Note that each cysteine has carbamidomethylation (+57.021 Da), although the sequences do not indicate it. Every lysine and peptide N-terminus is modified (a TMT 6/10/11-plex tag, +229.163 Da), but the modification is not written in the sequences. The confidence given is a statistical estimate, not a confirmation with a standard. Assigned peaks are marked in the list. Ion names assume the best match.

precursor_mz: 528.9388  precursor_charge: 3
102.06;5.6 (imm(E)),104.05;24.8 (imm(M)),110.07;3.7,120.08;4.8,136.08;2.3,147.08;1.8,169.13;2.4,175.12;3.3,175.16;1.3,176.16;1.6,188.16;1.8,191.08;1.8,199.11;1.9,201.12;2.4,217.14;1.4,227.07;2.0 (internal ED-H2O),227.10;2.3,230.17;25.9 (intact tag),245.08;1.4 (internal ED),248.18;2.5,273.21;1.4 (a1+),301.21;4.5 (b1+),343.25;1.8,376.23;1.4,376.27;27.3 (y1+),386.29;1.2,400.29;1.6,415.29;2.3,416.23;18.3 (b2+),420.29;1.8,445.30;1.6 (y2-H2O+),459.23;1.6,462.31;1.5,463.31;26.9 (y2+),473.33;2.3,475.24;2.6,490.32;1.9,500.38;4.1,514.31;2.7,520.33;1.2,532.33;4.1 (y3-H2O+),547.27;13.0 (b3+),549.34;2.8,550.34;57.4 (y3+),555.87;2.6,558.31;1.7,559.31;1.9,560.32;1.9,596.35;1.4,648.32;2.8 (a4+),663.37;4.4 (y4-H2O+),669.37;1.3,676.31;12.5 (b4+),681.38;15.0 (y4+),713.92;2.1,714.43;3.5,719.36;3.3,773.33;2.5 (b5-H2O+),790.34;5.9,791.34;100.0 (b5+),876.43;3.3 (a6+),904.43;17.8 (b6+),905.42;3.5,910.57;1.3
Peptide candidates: {"ADMEDLMSSK": "99%"}
Molecular formula: C60[13C]8H115N13[15N]2O23S2; Theoretical neutral mass: 1583.7941 Da; Error: +0.3 ppm; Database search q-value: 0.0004; Order taken from the database: none

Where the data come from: Sample origin: Gallus gallus. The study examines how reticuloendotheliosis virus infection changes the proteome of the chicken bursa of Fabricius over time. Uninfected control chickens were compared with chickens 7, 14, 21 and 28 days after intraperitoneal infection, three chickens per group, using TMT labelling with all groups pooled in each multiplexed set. The sample: strain: specific-pathogen-free chicken; material: bursa of Fabricius; fraction: 5. The protein sample was treated with trypsin for digestion. The instrument was Q Exactive Plus, and the fragmentation method was HCD.